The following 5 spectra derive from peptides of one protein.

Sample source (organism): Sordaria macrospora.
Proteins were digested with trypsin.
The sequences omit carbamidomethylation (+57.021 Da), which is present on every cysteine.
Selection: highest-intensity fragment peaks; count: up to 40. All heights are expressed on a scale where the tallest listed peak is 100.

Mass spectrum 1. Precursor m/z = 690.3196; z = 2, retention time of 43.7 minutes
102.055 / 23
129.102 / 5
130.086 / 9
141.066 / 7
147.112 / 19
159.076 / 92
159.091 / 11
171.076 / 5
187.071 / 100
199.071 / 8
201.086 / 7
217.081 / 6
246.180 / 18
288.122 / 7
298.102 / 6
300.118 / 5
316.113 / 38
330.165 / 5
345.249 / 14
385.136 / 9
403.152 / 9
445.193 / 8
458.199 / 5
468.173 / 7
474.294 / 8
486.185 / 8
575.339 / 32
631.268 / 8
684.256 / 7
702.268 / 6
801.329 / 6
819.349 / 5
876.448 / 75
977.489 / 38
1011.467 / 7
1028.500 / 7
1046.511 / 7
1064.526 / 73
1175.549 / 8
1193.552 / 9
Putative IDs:
1. DAESTWDTEVVK (near certain)
Assignments: 147.112 y1 +K, 246.180 y2 +V, 345.249 y3 +V, 474.294 y4 +E, 575.339 y5 +T, 876.448 y7 +WD, 977.489 y8 +T, 1064.526 y9 +S, 187.071 b2 +DA, 316.113 b3 +E, 129.102 y1-H2O, 130.086 y1-NH3, 1046.511 y9-H2O, 1175.549 y10-H2O, 298.102 b3-H2O, 385.136 b4-H2O, 486.185 b5-H2O, 159.076 a2, 288.122 a3, 199.071 internal ES-H2O, 201.086 internal AE, 217.081 internal ES, 330.165 internal TEV, 445.193 internal DTEV, 102.055 imm. E, 159.091 imm. W

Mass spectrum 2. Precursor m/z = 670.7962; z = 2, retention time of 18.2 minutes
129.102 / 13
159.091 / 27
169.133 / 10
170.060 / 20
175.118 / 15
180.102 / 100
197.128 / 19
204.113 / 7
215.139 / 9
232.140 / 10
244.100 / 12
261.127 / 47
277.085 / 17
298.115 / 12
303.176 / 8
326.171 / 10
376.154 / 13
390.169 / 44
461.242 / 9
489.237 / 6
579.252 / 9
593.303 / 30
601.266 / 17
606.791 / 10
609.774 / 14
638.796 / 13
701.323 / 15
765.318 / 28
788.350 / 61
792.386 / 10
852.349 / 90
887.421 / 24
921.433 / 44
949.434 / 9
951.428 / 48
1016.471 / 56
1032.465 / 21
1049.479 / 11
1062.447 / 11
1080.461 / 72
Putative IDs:
1. LM(ox)EVSGEM(ox)EGAR (near certain)
Assignments: 175.118 y1 +R, 303.176 y3 +GA, 579.252 y5 +M(ox)E, 765.318 y7 +GE, 852.349 y8 +S, 1080.461 y10 +EV, 261.127 b2 +LM(ox), 390.169 b3 +E, 489.237 b4 +V, 701.323 y7-CH4SO, 788.350 y8-CH4SO, 887.421 y9-CH4SO, 1062.447 y10-H2O, 197.128 b2-CH4SO, 326.171 b3-CH4SO, 461.242 a4, 638.796 precursor-CH4SO 2+, 376.154 internal M(ox)EV

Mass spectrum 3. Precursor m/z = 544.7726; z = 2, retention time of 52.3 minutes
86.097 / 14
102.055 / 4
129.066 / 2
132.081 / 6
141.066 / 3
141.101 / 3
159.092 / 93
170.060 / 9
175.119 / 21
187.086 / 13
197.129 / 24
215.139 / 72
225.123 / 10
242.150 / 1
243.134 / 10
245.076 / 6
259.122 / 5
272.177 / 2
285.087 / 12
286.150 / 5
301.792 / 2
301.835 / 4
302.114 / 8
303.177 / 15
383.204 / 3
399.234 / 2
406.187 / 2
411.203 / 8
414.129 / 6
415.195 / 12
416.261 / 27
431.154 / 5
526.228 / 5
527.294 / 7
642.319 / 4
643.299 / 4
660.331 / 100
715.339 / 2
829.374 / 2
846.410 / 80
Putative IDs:
1. ELWDELQR (near certain)
Assignments: 175.119 y1 +R, 303.177 y2 +Q, 416.261 y3 +L, 660.331 y5 +DE, 846.410 y6 +W, 243.134 b2 +EL, 286.150 y2-NH3, 399.234 y3-NH3, 527.294 y4-H2O, 642.319 y5-H2O, 643.299 y5-NH3, 415.195 y6-NH3 2+, 225.123 b2-H2O, 411.203 b3-H2O, 526.228 b4-H2O, 102.055 a1, 215.139 a2, 242.150 internal LQ, 245.076 internal DE, 302.114 internal WD, 431.154 internal WDE, 86.097 imm. L/I, 159.092 imm. W

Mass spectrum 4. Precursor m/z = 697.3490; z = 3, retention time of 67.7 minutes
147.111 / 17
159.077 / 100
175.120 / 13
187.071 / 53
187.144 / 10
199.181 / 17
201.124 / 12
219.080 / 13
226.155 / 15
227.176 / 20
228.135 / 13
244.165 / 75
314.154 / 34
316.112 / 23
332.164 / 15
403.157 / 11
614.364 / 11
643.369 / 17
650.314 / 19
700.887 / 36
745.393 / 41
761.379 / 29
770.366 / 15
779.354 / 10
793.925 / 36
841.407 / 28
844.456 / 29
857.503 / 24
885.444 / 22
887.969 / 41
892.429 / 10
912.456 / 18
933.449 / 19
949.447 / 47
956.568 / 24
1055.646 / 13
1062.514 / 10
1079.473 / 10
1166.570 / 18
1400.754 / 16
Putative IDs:
1. DAESTWDTEVVKDAVSLPK (near certain)
Assignments: 147.111 y1 +K, 244.165 y2 +P, 857.503 y8, 956.568 y9 +V, 1055.646 y10 +V, 643.369 y12 2+ +TE, 1400.754 y13 +D, 700.887 y13 2+, 793.925 y14 2+ +W, 844.456 y15 2+ +T, 887.969 y16 2+ +S, 187.071 b2 +DA, 316.112 b3 +E, 226.155 y2-H2O, 159.077 a2, 201.124 internal SL, 403.157 internal TWD

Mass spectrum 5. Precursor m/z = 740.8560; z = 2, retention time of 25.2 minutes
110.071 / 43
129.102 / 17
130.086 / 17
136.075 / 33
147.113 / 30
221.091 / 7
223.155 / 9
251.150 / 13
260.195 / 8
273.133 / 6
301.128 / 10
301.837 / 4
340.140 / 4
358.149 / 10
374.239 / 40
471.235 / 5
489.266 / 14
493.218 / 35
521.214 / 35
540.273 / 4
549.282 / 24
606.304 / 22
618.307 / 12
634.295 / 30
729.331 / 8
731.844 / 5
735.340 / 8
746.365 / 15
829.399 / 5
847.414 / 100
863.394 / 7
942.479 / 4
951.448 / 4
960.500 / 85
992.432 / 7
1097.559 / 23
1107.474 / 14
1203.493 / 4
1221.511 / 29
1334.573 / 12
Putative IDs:
1. YGYHLTQEDGGIK (near certain)
Assignments: 147.113 y1 +K, 260.195 y2 +I, 374.239 y4 +GG, 489.266 y5 +D, 618.307 y6 +E, 746.365 y7 +Q, 847.414 y8 +T, 960.500 y9 +L, 1097.559 y10 +H, 549.282 y10 2+, 221.091 b2 +YG, 521.214 b4 +YH, 634.295 b5 +L, 735.340 b6 +T, 863.394 b7 +Q, 992.432 b8 +E, 1107.474 b9 +D, 1221.511 b11 +GG, 129.102 y1-H2O, 130.086 y1-NH3, 729.331 y7-NH3, 829.399 y8-H2O, 942.479 y9-H2O, 540.273 y10-H2O 2+, 1203.493 b11-H2O, 493.218 a4, 606.304 a5, 731.844 precursor-H2O 2+, 223.155 internal HL-CO, 251.150 internal HL, 273.133 internal YH-CO, 301.128 internal YH, 358.149 internal GYH, 471.235 internal GYHL, 110.071 imm. H, 136.075 imm. Y

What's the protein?
Phosphomevalonate kinase (SMACR_03756, A0A8S8ZFP9).

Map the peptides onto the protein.
YGYHLTQEDGGIK (67-79), DAESTWDTEVVK (265-276), DAESTWDTEVVKDAVSLPK (265-283), ELWDELQR (318-325), LMEVSGEMEGAR (428-439).

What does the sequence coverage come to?
Out of 450 residues, 52; that is 12%.